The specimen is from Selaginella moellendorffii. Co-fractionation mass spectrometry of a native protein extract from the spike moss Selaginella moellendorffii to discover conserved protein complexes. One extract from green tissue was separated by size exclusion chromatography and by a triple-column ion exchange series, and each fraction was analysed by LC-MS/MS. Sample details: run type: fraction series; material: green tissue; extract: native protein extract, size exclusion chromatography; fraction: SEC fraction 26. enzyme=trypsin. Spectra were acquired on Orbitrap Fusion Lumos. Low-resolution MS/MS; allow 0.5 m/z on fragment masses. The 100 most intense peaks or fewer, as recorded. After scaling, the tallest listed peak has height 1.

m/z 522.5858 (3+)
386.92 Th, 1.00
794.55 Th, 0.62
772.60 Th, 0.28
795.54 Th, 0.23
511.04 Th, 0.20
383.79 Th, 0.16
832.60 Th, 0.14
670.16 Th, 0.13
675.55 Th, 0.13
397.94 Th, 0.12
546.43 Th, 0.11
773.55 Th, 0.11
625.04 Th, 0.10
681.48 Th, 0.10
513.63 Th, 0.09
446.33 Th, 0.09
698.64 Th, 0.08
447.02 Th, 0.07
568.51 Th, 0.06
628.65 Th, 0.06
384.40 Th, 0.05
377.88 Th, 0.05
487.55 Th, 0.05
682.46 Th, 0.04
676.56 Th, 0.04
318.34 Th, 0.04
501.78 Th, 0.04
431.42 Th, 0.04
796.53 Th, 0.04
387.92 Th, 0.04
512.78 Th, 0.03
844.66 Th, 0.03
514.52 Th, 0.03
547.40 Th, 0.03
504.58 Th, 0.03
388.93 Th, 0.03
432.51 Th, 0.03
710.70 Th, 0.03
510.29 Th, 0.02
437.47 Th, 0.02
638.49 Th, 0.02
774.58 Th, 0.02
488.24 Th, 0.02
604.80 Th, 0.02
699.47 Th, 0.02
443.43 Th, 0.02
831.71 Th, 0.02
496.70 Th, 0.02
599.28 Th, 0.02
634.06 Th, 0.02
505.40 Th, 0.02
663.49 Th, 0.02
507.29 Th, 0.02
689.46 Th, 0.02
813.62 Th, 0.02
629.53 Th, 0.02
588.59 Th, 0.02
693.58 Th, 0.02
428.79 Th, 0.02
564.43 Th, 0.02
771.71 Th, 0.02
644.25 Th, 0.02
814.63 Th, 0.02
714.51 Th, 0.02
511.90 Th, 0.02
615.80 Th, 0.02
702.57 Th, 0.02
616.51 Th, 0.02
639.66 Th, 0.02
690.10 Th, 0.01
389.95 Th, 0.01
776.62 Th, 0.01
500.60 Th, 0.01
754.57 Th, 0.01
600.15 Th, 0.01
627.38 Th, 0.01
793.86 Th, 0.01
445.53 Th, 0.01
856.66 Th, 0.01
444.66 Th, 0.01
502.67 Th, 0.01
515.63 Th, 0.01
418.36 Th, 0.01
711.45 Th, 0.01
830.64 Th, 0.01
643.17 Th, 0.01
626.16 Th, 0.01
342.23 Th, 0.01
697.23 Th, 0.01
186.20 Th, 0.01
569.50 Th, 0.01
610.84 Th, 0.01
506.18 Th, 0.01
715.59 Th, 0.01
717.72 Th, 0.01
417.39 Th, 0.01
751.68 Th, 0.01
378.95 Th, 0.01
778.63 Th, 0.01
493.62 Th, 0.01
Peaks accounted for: 318.34 = y3, 386.92 = y7^2, 397.94 = b7^2, 431.42 = y4, 443.43 = y8^2, 446.33 = b8^2, 511.04 = b9^2, 546.43 = y5, 547.40 = y5 13C, 568.51 = b10^2, 625.04 = b11^2 or y11-H2O^2, 634.06 = y11^2, 675.55 = y6, 676.56 = y6 13C, 681.48 = b6, 682.46 = b6 13C, 698.64 = y12^2, 772.60 = y7, 773.55 = y7 13C, 794.55 = b7, 795.54 = b7 13C
Best match: GIEHEDLPEDLGNK 99%
Chemical formula: C66H104N18O26; Calculated monoisotopic mass: 1564.7369 Da; Measured neutral mass: 1564.736 Da; Order taken from the database: G1-I2, H4-D6, G12-K14